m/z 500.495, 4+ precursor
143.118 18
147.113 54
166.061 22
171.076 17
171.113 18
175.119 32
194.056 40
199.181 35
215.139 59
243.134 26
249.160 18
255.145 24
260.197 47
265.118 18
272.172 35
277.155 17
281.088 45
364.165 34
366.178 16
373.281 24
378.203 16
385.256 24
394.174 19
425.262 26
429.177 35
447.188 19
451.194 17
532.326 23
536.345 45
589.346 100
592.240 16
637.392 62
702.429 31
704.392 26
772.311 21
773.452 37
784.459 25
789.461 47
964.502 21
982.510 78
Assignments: {"147.113": "y1", "364.165": "y3", "772.311": "y6", "243.134": "b2", "215.139": "a2"}
Best match: IELMQHAKYLC[Carbamidomethyl]TFC[Carbamidomethyl]GK [90%]
Chemical formula: C88H139N23O24S3
Monoisotopic mass: 1997.9525 Da
Share of listed intensity explained: 15%
Protein: Large ribosomal subunit protein eL43 (RPL37A, O96184)
Protein positions: 29-44
Neutral mass: 1997.951 Da
Residues whose order the peaks leave open: I1-E2, L3-L10, C11-F13, C14-G15

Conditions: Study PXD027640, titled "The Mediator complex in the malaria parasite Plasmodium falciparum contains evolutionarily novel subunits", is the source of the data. Material from Plasmodium falciparum 3D7 was analysed. Sample details: strain: 3D7; genotype: PfMed31 HA-tagged; treatment: bait: PfMed31-HA. Enzyme used for proteolysis: trypsin. For these measurements the instrument was Q Exactive.